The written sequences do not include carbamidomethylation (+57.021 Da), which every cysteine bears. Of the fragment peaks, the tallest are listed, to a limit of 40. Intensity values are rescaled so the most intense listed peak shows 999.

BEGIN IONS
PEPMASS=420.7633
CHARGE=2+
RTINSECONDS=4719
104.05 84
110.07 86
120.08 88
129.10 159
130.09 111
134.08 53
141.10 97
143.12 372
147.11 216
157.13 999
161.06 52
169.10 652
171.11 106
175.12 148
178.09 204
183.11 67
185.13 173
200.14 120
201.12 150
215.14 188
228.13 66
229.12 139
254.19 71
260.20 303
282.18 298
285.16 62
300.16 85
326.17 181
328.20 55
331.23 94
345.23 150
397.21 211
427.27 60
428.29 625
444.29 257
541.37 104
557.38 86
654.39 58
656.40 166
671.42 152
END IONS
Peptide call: ALDLPAIK
How sure: very high
Modifications: none; Calculated mass: 839.5117 Da; Intensity explained: 51%; Observed mass: 839.512 Da
Identified fragments:
- y1-H2O, 129.10
- y1-NH3, 130.09
- y1, 147.11
- a2, 157.13
- b2, 185.13
- y2, 260.20
- internal-LPA, 282.18
- b3, 300.16
- internal-DLP, 326.17
- y3, 331.23
- internal-DLPA, 397.21
- y4, 428.29
- y5, 541.37
- y6, 656.40
Probable co-eluting peptide: GLNIVGLR, 2+, precursor 421.27. Ions: b2 171.11, y1 175.12, b3 285.16, y3 345.23, y4 444.29, y5 557.38, y6 671.42

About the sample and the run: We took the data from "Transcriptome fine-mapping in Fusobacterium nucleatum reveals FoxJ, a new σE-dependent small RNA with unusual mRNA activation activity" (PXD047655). The sample was taken from Fusobacterium nucleatum subsp. nucleatum ATCC 23726. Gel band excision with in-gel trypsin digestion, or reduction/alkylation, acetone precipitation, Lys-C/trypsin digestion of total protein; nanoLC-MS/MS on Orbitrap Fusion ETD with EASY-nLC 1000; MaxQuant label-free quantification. The sample: strain: ATCC 23726; material: cells; genome: NZ_CP028109.1. The proteins had been digested by trypsin. MS/MS on Orbitrap Fusion, fragmentation by HCD.